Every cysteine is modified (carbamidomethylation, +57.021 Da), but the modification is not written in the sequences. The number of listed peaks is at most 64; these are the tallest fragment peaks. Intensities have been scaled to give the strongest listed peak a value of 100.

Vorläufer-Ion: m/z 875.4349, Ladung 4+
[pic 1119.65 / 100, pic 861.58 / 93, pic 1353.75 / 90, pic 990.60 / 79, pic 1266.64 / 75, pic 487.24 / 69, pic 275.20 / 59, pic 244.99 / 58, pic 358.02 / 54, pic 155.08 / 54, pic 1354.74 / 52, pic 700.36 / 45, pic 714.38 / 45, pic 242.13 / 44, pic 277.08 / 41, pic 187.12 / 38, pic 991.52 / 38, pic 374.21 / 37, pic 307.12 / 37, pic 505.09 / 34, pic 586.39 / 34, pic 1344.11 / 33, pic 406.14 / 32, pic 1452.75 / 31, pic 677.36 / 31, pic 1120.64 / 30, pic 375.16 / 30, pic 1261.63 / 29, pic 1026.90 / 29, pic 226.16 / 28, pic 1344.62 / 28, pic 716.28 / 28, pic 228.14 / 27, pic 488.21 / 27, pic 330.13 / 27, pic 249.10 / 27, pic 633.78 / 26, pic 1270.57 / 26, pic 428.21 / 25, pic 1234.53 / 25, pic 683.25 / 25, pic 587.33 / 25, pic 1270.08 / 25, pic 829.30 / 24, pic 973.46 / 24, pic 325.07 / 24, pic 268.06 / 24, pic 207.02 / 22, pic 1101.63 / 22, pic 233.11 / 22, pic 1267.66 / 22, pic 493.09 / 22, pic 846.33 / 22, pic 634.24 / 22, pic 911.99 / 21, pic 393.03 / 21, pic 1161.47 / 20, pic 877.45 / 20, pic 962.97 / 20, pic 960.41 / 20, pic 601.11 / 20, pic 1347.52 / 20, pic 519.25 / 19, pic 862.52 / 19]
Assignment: GPSTLDELFEELDKNGDGEVSFEEFQVLVKK 99%
Modifications: none; Formula: C156H240N36O55; Calculated monoisotopic mass: 3497.7090 Da; Mass error: +0.4 ppm; Bond coverage: 19 of 30; Measured neutral mass: 3497.710 Da; Order taken from the database: G1-P2, T4-E7, E10-D13, N15-G16, D17-E19
Ions assigned: 155.08 = b2, 242.13 = b3, 275.20 = y2, 325.07 = b4-18, 358.02 = y6^2+, 374.21 = y3, 428.21 = a5, 487.24 = y4, 488.21 = y4 13C, 586.39 = y5, 633.78 = y10^2+, 677.36 = y11^2+, 700.36 = b7, 714.38 = y6, 861.58 = y7, 862.52 = y7 13C, 877.45 = y15^2+, 960.41 = b9, 962.97 = y17^2+, 990.60 = y8, 991.52 = y8 13C, 1026.90 = y18^2+, 1101.63 = y9-18, 1119.65 = y9, 1120.64 = y9 13C, 1266.64 = y10, 1267.66 = y10 13C, 1270.57 = y22^2+, 1344.11 = y23^2+, 1353.75 = y11, 1354.74 = y11 13C, 1452.75 = y12

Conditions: The proteins were cleaved with trypsin. Fragmented by HCD. Fragment masses are of low resolution, good to about 0.5 m/z.